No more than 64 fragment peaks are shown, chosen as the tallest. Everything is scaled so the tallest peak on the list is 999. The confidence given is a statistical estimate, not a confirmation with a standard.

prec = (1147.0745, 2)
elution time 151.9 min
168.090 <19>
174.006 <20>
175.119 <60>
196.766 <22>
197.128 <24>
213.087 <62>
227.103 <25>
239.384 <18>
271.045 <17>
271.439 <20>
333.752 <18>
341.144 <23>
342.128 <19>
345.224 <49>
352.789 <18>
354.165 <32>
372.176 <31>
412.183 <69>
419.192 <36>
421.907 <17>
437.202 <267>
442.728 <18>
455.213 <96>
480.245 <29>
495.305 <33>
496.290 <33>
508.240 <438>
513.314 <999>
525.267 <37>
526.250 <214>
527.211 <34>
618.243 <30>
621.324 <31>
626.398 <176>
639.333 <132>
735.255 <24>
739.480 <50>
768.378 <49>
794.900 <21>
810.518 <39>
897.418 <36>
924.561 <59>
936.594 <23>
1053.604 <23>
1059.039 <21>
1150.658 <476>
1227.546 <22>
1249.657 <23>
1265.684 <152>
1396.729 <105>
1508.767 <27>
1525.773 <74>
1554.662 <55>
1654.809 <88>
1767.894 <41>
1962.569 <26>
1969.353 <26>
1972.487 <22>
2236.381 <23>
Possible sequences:
#1 (-17.03)-QLETALEEMDPENALLPAGLR - 0.99
Elemental formula: C99H161N25O35S
Theoretical neutral mass: 2292.1308 Da
Error: +1.6 ppm
Bonds covered: 16 of 20
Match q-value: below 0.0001
Protein match: Tropomodulin 2 (tmod2, A0A8C4IL84)
Protein positions: 62-82
Taxon: Dicentrarchus labrax
Precursor neutral mass: 2292.134 Da
Ion assignments: 175.119 = y1, 197.128 = a2, 213.087 = int DP, 227.103 = int PE, 341.144 = int PEN, 342.128 = int DPE, 345.224 = y3, 354.165 = b3, 372.176 = int LEE, 412.183 = int PENA, 437.202 = b4-H2O, 455.213 = b4, 496.290 = y5-NH3, 508.240 = b5-H2O, 513.314 = y5, 525.267 = int PENAL, 526.250 = b5, 621.324 = b6-H2O, 626.398 = y6, 639.333 = b6, 739.480 = y7, 768.378 = b7, 810.518 = y8, 897.418 = b8, 924.561 = y9, 1053.604 = y10, 1150.658 = y11, 1265.684 = y12, 1396.729 = y13, 1525.773 = y14, 1554.662 = b14, 1654.809 = y15, 1767.894 = y16

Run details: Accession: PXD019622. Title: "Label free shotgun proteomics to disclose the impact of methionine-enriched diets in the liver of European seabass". The sample was prepared from Dicentrarchus labrax. Conditions of this sample: material: liver; time: 85 days of feeding. For digestion, trypsin was used. The instrument in this experiment was Q Exactive.